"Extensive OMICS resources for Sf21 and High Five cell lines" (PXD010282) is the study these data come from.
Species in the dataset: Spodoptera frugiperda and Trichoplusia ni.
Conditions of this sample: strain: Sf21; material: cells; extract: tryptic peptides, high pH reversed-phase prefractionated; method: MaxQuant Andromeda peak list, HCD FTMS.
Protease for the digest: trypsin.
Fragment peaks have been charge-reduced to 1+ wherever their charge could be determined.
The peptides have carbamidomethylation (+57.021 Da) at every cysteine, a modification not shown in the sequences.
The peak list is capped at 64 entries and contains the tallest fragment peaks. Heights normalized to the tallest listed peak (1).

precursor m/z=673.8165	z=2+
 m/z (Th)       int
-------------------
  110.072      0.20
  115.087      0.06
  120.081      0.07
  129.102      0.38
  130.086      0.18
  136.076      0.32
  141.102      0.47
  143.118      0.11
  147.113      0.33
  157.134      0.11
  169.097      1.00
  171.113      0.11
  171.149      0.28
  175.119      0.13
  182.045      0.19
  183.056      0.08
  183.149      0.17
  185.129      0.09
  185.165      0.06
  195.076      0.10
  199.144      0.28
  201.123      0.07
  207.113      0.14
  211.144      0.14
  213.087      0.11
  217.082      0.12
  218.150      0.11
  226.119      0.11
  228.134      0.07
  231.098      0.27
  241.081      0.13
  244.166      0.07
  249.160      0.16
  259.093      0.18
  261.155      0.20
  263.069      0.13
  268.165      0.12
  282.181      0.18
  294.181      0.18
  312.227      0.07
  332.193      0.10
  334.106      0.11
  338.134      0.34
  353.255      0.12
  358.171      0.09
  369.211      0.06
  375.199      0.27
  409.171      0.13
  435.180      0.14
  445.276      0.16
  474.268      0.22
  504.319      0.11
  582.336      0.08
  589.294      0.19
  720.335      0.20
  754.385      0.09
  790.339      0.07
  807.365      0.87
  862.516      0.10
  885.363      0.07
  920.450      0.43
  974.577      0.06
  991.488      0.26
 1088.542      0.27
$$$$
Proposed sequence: EEPAISMDVNGGK
Match confidence: 99%
Other candidates: -
Modified residues: none; Elemental formula: C55H91N15O22S; Calculated monoisotopic mass: 1345.6184 Da; Intensity explained: 45%; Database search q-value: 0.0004; Observed mass: 1345.618 Da
Ion assignments:
m/z 147.113: y1 +K
m/z 261.155: y3 +GG
m/z 375.199: y4 +N
m/z 474.268: y5 +V
m/z 589.294: y6 +D
m/z 720.335: y7 +M
m/z 807.365: y8 +S
m/z 920.450: y9 +I
m/z 991.488: y10 +A
m/z 1088.542: y11 +P
m/z 259.093: b2 +EE
m/z 129.102: y1-H2O
m/z 130.086: y1-NH3
m/z 358.171: y4-NH3
m/z 790.339: y8-NH3
m/z 241.081: b2-H2O
m/z 338.134: b3-H2O
m/z 409.171: b4-H2O
m/z 231.098: a2
m/z 282.181: PAI internal
m/z 334.106: SMD internal
m/z 369.211: PAIS internal